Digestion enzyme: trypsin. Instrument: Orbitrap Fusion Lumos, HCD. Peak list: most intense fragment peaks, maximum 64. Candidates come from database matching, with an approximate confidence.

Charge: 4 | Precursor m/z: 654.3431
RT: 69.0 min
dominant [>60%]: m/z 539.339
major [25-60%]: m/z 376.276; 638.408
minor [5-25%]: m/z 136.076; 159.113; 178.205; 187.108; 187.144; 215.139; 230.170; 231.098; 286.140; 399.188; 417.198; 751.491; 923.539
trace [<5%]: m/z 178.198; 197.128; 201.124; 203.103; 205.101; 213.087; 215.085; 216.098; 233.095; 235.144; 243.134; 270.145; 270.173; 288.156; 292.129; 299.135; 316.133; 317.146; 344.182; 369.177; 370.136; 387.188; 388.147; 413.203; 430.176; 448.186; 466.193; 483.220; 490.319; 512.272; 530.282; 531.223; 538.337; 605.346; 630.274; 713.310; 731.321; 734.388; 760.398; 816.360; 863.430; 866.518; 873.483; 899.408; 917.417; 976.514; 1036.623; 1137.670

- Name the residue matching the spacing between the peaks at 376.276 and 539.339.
  Delta = 163.063; match: tyrosine (Y) (residue mass 163.063).

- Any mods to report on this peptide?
  Yes, it has a TMT 6/10/11-plex tag on K22.

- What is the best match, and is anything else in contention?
  1. SVTELNGDTITNTMTLGDIVYK[TMT6plex] (confident)

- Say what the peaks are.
  376.276 y1, 539.339 y2, 270.173 y2^2, 638.408 y3, 751.491 y4, 866.518 y5, 923.539 y6, 1036.623 y7, 1137.670 y8, 187.108 b2, 288.156 b3, 417.198 b4, 530.282 b5, 917.417 b9, 270.145 b3-H2O, 399.188 b4-H2O, 512.272 b5-H2O, 899.408 b9-H2O, 159.113 a2, 187.144 int(TI-CO), 197.128 int(TI-H2O), 201.124 int(VT), 203.103 int(TE-CO), 205.101 int(TM-CO), 213.087 int(TE-H2O), 215.085 int(TM-H2O), 215.139 int(TI), 216.098 int(TN), 231.098 int(TE), 233.095 int(TM), 243.134 int(EL), 286.140 int(LGD), 299.135 int(TNT-H2O), 317.146 int(TNT), 344.182 int(TEL), 387.188 int(GDTI), 388.147 int(NGDT), 448.186 int(TNTM), 136.076 imm. Y, 230.170 tag ion